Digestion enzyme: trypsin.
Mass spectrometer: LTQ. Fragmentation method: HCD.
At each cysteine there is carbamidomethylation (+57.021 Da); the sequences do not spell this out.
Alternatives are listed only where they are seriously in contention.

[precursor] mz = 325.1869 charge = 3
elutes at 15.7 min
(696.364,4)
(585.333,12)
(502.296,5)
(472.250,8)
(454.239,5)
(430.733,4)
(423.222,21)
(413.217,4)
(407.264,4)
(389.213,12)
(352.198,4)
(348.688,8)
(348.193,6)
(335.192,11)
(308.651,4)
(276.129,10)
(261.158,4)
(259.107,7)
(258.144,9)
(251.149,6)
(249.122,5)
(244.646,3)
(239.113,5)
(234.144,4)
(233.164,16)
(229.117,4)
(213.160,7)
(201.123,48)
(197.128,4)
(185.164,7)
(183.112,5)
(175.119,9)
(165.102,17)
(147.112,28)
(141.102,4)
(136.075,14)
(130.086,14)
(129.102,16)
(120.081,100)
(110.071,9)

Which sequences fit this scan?
IFQIHTSK, high

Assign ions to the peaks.
m/z 147.112: y1+
m/z 234.144: y2+
m/z 335.192: y3+
m/z 472.250: y4+
m/z 585.333: y5+
m/z 430.733: y7++
m/z 261.158: b2+
m/z 389.213: b3+
m/z 502.296: b4+
m/z 129.102: y1-H2O+
m/z 130.086: y1-NH3+
m/z 454.239: y4-H2O+
m/z 696.364: y6-NH3+
m/z 348.193: y6-H2O++
m/z 348.688: y6-NH3++
m/z 233.164: a2+
m/z 239.113: internal-HT
m/z 251.149: internal-IH
m/z 352.198: internal-IHT
m/z 110.071: immonium H
m/z 120.081: immonium F

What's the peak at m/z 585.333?
At m/z 585.333 the ion is y5+, which denotes the last 5 residues (IHTSK), charge 1+.

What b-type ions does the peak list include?
b2, b3 and b4.

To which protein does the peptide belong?
26S proteasome regulatory subunit 4 homolog A (RPT2A, Q9SZD4), residues 367 to 374; the same sequence is also encoded elsewhere (other genes: 3).